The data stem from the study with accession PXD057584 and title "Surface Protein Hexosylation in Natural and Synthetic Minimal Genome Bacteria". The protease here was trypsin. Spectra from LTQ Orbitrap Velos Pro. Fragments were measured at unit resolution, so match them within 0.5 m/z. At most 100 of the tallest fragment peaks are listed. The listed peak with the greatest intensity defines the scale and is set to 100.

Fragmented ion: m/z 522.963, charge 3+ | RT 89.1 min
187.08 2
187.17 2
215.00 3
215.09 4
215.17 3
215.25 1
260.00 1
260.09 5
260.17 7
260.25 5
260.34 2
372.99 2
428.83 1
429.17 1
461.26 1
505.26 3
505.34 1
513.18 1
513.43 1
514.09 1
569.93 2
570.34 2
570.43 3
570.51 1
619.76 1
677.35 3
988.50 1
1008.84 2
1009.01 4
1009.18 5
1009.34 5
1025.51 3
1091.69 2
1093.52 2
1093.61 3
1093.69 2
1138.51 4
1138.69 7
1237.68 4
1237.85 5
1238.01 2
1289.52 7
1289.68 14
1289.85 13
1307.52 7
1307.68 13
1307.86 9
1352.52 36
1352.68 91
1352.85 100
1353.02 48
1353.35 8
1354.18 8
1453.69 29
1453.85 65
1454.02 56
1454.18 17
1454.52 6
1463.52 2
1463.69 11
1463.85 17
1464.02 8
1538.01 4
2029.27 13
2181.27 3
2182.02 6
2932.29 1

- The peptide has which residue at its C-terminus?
  That is lysine (K).

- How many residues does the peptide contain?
  The peptide has 14 residues.

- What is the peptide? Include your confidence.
  ITDVLHLEGLTDIK
Confidence: 0.99

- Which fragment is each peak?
  187.08	a2
215.09	b2
260.17	y2
677.35	y12 2+
1025.51	y9
1091.69	b10
1138.69	y10
1237.85	y11
1289.68	b12-H2O
1307.68	b12
1352.85	y12
1453.85	y13

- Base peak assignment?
  At m/z 1352.85: y12, corresponding to the last 12 residues (DVLHLEGLTDIK), charge 1+.

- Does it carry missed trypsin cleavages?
  No missed sites.